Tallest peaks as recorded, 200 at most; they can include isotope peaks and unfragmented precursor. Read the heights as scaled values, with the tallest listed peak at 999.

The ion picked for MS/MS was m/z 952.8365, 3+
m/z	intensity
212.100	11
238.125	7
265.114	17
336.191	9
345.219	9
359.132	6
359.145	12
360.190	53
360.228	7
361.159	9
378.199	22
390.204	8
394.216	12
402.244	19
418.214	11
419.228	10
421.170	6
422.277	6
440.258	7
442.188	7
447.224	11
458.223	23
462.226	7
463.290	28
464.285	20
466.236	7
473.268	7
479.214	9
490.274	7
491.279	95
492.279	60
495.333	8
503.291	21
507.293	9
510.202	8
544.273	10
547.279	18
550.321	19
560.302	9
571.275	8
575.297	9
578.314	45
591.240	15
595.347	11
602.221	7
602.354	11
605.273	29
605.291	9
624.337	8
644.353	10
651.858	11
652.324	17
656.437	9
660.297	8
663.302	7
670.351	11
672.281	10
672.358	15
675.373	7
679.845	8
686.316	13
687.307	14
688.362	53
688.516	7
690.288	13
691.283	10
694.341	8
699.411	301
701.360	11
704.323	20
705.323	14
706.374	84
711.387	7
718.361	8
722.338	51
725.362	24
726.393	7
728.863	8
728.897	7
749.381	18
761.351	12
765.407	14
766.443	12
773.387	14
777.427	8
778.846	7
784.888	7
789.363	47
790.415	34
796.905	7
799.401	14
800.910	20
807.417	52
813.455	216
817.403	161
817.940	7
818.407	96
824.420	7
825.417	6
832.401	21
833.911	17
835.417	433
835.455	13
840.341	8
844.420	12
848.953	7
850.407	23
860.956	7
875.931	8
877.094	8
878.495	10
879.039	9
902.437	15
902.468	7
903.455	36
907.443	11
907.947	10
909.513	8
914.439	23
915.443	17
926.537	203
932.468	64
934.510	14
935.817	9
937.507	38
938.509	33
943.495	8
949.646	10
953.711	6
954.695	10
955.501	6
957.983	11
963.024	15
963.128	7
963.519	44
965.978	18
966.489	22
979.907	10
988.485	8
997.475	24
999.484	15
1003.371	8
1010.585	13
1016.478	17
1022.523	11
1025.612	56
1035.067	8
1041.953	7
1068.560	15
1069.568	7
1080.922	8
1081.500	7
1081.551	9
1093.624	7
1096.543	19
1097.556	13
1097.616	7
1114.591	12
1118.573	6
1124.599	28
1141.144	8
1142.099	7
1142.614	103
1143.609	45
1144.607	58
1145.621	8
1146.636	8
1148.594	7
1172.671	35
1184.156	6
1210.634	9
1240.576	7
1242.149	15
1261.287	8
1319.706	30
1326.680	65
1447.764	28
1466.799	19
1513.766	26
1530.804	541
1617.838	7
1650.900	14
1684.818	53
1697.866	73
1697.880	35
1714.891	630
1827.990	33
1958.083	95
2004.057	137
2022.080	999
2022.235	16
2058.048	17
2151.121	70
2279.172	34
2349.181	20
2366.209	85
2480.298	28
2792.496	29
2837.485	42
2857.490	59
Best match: YTILSQEPPLPSPNM(+15.99)FVINPVTGGIR
Assignment confidence: 99%
Could also be: -
Calculated monoisotopic mass: 2855.4892 Da
Mass error: -0.5 ppm
Bonds covered: 21 of 25
Assignments: y19 (2022.080) | y16 (1714.891) | y14 (1530.804) | b7 (835.417) | y7 (699.411) | y8 (813.455) | y9 (926.537) | b7-H2O (817.403) | y19-H2O (2004.057) | b10 (1142.614) | b7-H2O M+1 (818.407) | y19-CH4SO (1958.083) | b4 (491.279) | y22 (2366.209) | b6 (706.374) | y16-NH3 (1697.866) | y20 (2151.121) | b12 (1326.680) | b8 (932.468) | internal-PPLPS (492.279) | b10 M+2 (1144.607) | y10 (1025.612) | b15 (1684.818) | b3-H2O (360.190) | b6-H2O (688.362) | a7 (807.417) | b10 M+1 (1143.609) | b5 (578.314) | y11 (1172.671) | y21 (2279.172) | y17 (1827.990) | y12 (1319.706) | internal-PNM(+15.99)FV (605.273) | a4 (463.290) | b10-H2O (1124.599) | y14-NH3 (1513.766) | internal-LSQE (458.223) | b3 (378.199) | y5 (503.291) | y15-NH3(2+) (800.910) | y22-NH3 (2349.181) | y4 (402.244) | a5 (550.321) | y14-CH4SO (1466.799) | b2 (265.114) | y18(2+) (963.024) | y16-CH4SO (1650.900) | internal-PSPNM(+15.99)F (690.288) | internal-PN (212.100) | y6 (602.354) | b5-H2O (560.302) | y3 (345.219) | y9-NH3 (909.513) | internal-PNM(+15.99)FVI (718.361) | internal-FVI (360.228) | y15 (1617.838) | b4-H2O (473.268)

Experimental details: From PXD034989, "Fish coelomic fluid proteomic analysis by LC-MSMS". The proteins had been digested by trypsin. Data were collected on timsTOF Pro.